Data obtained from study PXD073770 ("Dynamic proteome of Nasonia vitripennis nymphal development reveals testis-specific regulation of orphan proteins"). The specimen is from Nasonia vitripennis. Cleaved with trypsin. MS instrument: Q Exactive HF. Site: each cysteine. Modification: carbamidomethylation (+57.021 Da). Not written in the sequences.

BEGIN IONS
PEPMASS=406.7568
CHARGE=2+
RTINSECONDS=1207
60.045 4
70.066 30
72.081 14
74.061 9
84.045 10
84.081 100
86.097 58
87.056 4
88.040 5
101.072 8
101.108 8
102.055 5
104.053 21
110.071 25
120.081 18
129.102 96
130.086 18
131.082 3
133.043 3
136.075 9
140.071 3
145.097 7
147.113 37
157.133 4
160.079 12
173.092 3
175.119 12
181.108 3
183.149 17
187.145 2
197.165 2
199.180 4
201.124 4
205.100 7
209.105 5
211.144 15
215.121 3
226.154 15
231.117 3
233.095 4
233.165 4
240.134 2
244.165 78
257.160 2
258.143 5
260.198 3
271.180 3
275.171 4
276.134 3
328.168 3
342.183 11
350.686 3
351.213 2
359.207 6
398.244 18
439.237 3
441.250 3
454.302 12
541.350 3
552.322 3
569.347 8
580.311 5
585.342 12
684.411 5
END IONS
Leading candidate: KVMPIPK
Match confidence: almost certain
Not ruled out: -
Mods: none; Formula: C38H69N9O8S; Theoretical neutral mass: 811.4990 Da; Precursor error: +0.1 ppm; Intensity explained: 72%; Bonds covered: 5 of 6; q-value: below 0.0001; Source protein: Isopropylmalate dehydrogenase-like domain-containing protein (100115918, A0A7M7G1W7); Residues: 41-47; Observed mass: 811.499 Da; Residues the ladder does not order: P4-I5
Identified fragments: y1 at 147.113, y2 at 244.165, y4 at 454.302, y5 at 585.342, y6 at 684.411, b3 at 359.207, b5 at 569.347, y1-18 at 129.102, y1-17 at 130.086, y2-18 at 226.154, b2-17 at 211.144, b3-17 at 342.183, b4-17 at 439.237, b5-17 at 552.322, a1 at 101.108, a5 at 541.350, precursor-17^2+ at 398.244, int VM at 231.117, int VMP at 328.168, int VMPI at 441.250, P immonium at 70.066, V immonium at 72.081, K-17 immonium at 84.081, L/I immonium at 86.097, M immonium at 104.053